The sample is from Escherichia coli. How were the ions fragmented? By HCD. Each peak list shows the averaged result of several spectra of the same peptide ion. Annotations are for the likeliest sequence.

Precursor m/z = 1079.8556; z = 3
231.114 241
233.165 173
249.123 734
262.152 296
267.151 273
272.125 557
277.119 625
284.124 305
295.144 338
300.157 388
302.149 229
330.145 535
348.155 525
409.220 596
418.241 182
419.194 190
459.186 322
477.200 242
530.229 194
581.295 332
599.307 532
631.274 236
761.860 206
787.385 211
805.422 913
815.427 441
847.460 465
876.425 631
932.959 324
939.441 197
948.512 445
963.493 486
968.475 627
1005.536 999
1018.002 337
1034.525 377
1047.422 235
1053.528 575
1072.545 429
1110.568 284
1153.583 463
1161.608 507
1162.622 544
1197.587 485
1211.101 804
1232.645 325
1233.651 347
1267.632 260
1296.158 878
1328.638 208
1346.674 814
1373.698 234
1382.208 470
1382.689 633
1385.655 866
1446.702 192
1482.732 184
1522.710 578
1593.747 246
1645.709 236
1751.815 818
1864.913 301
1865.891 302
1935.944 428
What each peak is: y2 +SR 262.152; y3 +F 409.220; y7 805.422; y9 +SA 963.493; y10 +A 1034.525; y11 +Y 1197.587; y11 2+ 599.307; y23 2+ 1161.608; b3 +E[-18.0106]FA 330.145; b4 +E 459.186; b5 +A 530.229; b6 +T 631.274; a2 231.114; a3 302.149; int. AEA 272.125; int. ALD 300.157; int. FAE 348.155; int. FAEA 419.194
Candidate: E[-18.0106]FAEATGIDSLAVAIGTAHGM[+15.9949]YASAPALDFSR
Certainty: 80%
Alternative assignments: E[-18.0106]FAEATGIDSLAVAIGTAH[+15.9949]GMYASAPALDFSR, 10%
The peaks do not settle the modification site.
Organism: Escherichia coli